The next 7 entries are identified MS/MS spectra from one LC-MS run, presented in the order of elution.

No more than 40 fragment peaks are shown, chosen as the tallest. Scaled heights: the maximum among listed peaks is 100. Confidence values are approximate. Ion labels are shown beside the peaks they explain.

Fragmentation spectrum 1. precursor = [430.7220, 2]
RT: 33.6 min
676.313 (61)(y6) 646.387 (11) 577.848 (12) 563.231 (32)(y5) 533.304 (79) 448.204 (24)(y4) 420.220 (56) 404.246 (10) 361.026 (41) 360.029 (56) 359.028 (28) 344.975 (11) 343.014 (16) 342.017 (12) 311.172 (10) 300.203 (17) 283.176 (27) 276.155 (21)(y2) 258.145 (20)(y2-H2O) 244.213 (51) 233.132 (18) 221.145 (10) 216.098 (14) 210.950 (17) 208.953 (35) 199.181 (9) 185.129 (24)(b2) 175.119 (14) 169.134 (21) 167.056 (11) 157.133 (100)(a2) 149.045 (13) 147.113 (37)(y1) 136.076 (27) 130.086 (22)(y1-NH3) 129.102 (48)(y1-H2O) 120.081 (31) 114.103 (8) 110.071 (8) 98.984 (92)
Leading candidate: ALLDGDEK (0.99)
Molecular formula: C36H61N9O15
Precursor neutral mass: 859.429 Da

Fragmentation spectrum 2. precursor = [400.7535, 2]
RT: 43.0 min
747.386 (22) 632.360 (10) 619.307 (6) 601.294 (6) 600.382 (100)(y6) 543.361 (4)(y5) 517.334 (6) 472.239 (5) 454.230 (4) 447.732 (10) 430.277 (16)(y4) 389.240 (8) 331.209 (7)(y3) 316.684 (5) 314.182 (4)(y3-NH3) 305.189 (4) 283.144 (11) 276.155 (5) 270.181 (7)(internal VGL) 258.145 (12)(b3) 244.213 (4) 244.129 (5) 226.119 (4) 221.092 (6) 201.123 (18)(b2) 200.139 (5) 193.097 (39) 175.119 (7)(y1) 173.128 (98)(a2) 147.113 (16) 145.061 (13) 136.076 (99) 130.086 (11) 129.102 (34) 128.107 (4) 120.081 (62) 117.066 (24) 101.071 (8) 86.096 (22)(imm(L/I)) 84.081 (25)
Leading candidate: TVGLVVGR (0.99)
Molecular formula: C35H65N11O10
Precursor neutral mass: 799.492 Da
Another precursor seems to contribute: SGYFDDKLEK, 3+, precursor 401.20. Ions: b2 145.061 | y1 147.113 | y2 276.155 | y3 389.240 | y4 517.334 | y5 632.360 | y6 747.386

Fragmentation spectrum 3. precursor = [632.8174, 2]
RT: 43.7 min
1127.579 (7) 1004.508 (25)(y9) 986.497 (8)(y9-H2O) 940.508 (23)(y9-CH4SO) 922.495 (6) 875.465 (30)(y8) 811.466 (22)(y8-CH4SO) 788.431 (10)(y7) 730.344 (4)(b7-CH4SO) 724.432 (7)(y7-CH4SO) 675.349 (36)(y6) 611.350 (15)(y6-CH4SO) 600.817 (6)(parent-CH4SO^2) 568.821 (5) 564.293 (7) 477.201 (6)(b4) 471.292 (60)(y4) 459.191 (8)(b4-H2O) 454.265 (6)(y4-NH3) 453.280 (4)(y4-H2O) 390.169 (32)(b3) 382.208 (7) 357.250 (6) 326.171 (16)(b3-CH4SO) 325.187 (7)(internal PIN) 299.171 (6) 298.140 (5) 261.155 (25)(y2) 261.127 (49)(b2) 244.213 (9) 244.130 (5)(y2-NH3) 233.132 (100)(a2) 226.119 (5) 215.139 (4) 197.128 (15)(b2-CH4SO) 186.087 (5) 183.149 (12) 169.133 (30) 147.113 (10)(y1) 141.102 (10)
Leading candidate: M[+15.9949]LESIGM[+15.9949]PINK (0.99)
Molecular formula: C53H93N13O18S2
Precursor neutral mass: 1263.620 Da

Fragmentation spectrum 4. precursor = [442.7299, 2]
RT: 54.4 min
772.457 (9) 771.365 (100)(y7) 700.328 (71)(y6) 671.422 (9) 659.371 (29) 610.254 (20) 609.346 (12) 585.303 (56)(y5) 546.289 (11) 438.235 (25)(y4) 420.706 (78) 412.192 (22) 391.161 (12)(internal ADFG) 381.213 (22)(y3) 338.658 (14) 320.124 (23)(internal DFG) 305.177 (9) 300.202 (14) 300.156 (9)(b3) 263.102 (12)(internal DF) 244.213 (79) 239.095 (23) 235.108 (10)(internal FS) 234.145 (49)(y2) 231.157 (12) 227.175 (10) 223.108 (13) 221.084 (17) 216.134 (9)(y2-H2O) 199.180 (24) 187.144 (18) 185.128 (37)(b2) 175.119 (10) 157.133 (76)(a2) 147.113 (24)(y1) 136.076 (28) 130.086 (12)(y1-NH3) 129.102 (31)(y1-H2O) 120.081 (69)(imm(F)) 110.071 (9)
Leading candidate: IADFGFSK (0.99)
Molecular formula: C42H61N9O12
Precursor neutral mass: 883.445 Da

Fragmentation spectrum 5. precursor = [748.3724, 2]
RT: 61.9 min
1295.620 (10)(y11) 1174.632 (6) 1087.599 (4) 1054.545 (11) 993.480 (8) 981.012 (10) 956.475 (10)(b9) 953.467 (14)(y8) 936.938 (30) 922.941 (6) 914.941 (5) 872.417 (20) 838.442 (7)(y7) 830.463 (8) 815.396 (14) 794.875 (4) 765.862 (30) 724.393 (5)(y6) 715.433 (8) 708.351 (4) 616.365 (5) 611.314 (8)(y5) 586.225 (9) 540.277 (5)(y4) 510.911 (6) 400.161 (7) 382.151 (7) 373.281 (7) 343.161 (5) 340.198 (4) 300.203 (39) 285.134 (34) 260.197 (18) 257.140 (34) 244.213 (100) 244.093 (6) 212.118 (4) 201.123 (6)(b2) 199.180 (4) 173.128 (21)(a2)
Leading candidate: SIDNLDNLATTYR (0.99)
Molecular formula: C63H102N18O24
Precursor neutral mass: 1494.730 Da

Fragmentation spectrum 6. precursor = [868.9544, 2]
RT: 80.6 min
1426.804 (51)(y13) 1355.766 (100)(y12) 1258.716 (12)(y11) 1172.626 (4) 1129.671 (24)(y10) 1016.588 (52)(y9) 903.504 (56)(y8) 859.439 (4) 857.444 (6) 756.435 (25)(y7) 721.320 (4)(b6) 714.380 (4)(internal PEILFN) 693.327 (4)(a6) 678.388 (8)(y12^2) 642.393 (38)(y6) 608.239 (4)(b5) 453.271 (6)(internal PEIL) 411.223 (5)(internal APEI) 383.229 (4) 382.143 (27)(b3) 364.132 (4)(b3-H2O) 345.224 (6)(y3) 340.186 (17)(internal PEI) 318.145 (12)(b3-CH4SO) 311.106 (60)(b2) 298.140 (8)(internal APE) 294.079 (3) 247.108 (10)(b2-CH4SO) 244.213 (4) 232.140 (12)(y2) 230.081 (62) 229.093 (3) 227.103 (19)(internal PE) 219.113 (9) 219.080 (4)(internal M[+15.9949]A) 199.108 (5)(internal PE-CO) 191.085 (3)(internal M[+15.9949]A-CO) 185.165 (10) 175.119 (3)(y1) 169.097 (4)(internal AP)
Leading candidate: YM[+15.9949]APEILFNPSLIGR (0.99)
Molecular formula: C80H125N19O22S
Precursor neutral mass: 1735.894 Da

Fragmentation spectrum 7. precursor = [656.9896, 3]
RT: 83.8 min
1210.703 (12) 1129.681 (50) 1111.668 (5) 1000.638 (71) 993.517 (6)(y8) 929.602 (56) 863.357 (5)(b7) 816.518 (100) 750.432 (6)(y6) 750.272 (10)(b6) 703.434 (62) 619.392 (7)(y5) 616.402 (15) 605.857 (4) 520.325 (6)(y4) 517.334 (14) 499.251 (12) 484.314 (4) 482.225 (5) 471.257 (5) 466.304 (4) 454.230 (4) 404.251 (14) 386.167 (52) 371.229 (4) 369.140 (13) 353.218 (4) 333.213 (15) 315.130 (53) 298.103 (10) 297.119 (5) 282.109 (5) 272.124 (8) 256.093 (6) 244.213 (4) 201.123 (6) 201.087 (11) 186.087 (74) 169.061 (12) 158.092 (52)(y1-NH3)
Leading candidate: TRDDM[+15.9949]DLLNEMVVVFR (0.90)
Molecular formula: C83H137N23O28S2
Precursor neutral mass: 1967.947 Da
Another precursor seems to contribute: NAEAILSVLASVK, 2+, precursor 657.89. Ions: b2 186.087 | b3 315.130 | y3 333.213 | b4 386.167 | y4 404.251 | b5 499.251 | y5 517.334 | y6 616.402 | y7 703.434 | y8 816.518 | y9 929.602 | y10 1000.638 | y11 1129.681

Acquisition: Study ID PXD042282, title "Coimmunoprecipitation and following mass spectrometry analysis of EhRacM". Source species: Entamoeba histolytica HM-1:IMSS. Sample conditions: strain: HM-1:IMSS; material: trophozoites; genotype: empty vector (pEhEx-HA mock); treatment: DSP crosslinking; medium: BIS medium; extract: anti-HA co-immunoprecipitation eluate. Protease: trypsin. Measured on Orbitrap Fusion Lumos.